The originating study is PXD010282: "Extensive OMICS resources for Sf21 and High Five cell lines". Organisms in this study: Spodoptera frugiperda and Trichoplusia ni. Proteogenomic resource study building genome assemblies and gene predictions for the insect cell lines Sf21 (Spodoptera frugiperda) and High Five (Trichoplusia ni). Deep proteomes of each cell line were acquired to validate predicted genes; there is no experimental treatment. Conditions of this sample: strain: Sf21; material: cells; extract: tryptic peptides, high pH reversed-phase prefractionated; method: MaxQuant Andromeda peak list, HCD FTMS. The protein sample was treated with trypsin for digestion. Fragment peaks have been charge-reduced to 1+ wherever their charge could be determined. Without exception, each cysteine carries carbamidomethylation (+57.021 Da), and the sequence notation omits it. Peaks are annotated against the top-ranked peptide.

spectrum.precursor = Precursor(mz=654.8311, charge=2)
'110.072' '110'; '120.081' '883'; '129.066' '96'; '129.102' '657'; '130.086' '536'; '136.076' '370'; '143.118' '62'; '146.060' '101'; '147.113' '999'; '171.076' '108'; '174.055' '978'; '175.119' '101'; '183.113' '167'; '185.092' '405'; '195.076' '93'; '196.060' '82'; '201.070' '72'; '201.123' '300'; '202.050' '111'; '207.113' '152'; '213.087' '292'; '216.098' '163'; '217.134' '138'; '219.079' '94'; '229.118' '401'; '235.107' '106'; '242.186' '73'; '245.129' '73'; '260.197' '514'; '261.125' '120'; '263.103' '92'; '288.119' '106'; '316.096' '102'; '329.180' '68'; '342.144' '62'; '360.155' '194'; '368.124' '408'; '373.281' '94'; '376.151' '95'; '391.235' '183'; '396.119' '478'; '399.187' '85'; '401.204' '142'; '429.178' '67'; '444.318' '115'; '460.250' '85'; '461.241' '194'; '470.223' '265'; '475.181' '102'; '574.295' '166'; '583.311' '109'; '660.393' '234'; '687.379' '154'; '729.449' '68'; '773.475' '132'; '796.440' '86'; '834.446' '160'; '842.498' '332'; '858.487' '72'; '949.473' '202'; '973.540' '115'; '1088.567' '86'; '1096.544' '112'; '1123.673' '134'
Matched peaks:
* 147.113 = y1
* 260.197 = y2
* 373.281 = y3
* 444.318 = y4
* 660.393 = y6
* 773.475 = y7
* 229.118 = b2
* 376.151 = b3
* 129.102 = y1-H2O
* 130.086 = y1-NH3
* 242.186 = y2-H2O
* 201.123 = a2
* 288.119 = internal-TDA
* 401.204 = internal-ITDA
Call: LDM[+15.9949]CITDAIIK
Match probability: 0.99
Calculated mass: 1307.6465 Da
Precursor error: +0.9 ppm
Intensity explained: 33%
Bonds covered: 8 of 10
Stretches of unproven order: L1-D2, T6-D7